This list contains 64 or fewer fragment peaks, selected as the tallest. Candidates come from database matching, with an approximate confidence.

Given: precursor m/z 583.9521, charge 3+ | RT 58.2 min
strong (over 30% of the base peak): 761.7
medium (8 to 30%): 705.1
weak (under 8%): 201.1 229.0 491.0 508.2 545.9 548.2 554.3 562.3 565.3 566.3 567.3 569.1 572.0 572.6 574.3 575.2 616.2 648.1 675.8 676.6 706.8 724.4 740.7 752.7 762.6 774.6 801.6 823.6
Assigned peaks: 648.1 (y(11)^2), 705.1 (y(12)^2), 761.7 (y(13)^2), 229.0 (b(2)), 574.3 (y(10)-H2O^2), 201.1 (a(2))
Putative IDs: {"DIINEATFQGFHTEK": "90%"}
Chemical formula: C78H116N20O26
Calculated mass: 1748.8370 Da
Precursor error: -1.4 ppm

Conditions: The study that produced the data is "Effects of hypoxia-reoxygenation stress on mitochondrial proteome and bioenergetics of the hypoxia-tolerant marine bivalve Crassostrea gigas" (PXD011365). The sample is from Magallana gigas. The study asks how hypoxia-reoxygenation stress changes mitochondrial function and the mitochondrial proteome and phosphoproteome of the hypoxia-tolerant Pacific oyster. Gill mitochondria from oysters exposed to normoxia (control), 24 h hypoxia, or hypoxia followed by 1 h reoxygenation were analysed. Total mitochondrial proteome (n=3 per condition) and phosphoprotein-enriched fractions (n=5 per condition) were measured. The sample: material: gill mitochondria. Protease used: trypsin. Peptides were fragmented with CID. Fragments were measured at unit resolution, so match them within 0.5 m/z.